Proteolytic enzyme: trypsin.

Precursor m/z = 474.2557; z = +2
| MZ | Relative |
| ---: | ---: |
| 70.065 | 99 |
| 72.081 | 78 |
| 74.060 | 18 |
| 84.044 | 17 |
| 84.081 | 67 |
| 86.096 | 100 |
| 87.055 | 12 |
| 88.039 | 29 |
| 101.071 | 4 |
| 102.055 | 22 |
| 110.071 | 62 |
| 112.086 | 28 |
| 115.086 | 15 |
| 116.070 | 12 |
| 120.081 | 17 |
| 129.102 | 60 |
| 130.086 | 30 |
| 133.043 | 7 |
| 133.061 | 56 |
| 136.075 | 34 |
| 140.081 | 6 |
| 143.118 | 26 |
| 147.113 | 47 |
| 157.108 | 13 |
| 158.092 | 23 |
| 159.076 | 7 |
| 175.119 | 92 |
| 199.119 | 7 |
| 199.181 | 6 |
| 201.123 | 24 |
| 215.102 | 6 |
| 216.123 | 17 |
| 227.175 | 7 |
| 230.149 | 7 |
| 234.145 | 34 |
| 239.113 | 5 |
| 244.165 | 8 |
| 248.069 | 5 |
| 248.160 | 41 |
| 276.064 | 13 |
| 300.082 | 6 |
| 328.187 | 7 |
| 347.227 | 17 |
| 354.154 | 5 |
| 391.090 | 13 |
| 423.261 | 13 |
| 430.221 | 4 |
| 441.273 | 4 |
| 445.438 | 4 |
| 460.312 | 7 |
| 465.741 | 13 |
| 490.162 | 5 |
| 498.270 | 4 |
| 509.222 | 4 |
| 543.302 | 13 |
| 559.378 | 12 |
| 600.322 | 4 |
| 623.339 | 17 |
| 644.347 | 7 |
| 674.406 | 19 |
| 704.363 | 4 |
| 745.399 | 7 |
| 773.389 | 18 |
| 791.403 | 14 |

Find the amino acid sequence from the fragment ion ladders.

For the precursor at m/z 474.2557 in charge state 2+, the neutral mass is 946.497 Da.

y series, reading in from the C-terminus, initial value water plus a proton (19.018):
y1 175.119: +156.101 = R
y? 704.363: +529.244 = a gap (residues unknown)
y? 791.403: +87.040 = S
Difference between MH+ and the last y ion: 156.10 = R

b series, reading in from the N-terminus, initial value a proton (1.007):
b? 430.221: +429.214 = a gap (residues unknown)
b? 543.302: +113.081 = L/I
b? 644.347: +101.045 = T
b? 773.389: +129.042 = E
Subtract the last b ion from the whole peptide (MH+, less water): 156.10 = R

b 430.221 plus y 704.363 differs from the neutral mass plus two protons by 186.07 = W

The spectrum is assigned to RSWLTER, calculated mass 946.498 Da. The steps do not tell L from I, so the letters chosen there are not shown by the ladders.

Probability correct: 99%
What each peak is: 86.096 imm L/I, 175.119 y1, 112.086 imm R-NH3, 158.092 y1-NH3, 102.055 imm E, 773.389 b6, 74.060 imm T, 84.044 imm E-H2O, 791.403 y6, 157.108 y1-H2O, 543.302 b4, 465.741 precursor-NH3^2+, 644.347 b5, 745.399 a6, 704.363 y5, 430.221 b3